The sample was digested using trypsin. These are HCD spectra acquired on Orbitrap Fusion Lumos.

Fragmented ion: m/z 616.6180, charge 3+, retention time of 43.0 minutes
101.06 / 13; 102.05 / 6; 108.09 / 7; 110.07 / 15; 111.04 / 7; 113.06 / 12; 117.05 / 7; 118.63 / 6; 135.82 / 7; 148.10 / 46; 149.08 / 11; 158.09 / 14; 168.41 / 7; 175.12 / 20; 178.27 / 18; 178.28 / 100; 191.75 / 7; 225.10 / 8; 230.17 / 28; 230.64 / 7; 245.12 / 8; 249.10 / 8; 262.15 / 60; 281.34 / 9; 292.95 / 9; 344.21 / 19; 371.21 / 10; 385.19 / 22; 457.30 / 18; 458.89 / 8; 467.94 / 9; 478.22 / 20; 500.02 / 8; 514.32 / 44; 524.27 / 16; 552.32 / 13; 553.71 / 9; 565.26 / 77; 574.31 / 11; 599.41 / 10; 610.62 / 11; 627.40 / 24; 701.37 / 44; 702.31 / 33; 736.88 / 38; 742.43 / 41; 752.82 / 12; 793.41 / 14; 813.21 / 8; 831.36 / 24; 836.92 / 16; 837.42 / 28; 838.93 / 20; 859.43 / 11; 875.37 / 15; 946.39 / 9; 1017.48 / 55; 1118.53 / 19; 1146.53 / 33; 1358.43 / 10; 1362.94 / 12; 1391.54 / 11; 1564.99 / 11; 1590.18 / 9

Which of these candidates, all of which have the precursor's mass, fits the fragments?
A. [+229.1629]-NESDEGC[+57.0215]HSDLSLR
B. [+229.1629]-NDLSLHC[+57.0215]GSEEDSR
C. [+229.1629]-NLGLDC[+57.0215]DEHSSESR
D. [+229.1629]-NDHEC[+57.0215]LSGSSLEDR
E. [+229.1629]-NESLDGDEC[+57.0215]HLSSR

C, [+229.1629]-NLGLDC[+57.0215]DEHSSESR. b and y ions matched in the spectrum: 3 for A, 4 for B, 17 for C, 3 for D and 4 for E.

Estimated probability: 99%
Annotation:
- 175.12: y_1 +R
- 262.15: y_2 +S
- 478.22: y_4 +SE
- 565.26: y_5 +S
- 702.31: y_6 +H
- 831.36: y_7 +E
- 946.39: y_8 +D
- 553.71: y_9++ +C[+57.0215]
- 1391.54: y_12 +GLD
- 752.82: y_13++ +L
- 344.21: b_1 +[+229.1629]-N
- 457.30: b_2 +L
- 514.32: b_3 +G
- 627.40: b_4 +L
- 742.43: b_5 +D
- 1017.48: b_7 +C[+57.0215]D
- 1146.53: b_8 +E
- 158.09: y_1-NH3
- 245.12: y_2-NH3
- 599.41: a_4
- 1118.53: a_8
- 610.62: parent-H2O+++
- 225.10: internal HS
- 102.05: immonium E
- 110.07: immonium H
- 230.17: intact tag